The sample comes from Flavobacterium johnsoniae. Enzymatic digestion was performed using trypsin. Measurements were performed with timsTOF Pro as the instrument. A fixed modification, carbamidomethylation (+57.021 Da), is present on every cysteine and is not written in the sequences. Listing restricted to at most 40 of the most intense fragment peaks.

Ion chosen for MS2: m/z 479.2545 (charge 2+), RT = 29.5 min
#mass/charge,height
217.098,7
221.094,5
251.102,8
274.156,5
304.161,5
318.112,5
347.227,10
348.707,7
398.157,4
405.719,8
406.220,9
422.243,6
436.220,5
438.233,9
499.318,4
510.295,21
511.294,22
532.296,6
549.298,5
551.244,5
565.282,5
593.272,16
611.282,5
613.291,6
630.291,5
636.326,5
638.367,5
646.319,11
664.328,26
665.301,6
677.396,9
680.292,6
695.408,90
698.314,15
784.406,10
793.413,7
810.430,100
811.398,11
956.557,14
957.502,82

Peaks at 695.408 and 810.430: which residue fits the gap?
The gap amounts to 115.022; the matching residue is aspartate (D) at residue mass 115.027.

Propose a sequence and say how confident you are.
{"FDGKYSIK": "confident, 99%"}

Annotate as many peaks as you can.
810.43 y7, 695.41 y6, 957.50 p, 510.30 y4, 593.27 b5-H2O, 698.31 b6, 811.40 b7, 347.23 y3, 677.40 y6-H2O, 251.10 internal YS, 405.72 y7++, 793.41 y7-NH3, 680.29 b6-H2O, 611.28 b5, 436.22 internal GKYS

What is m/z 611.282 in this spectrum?
The ion at m/z 611.282 is b5, corresponding to the first 5 residues (FDGKY), charge 1+.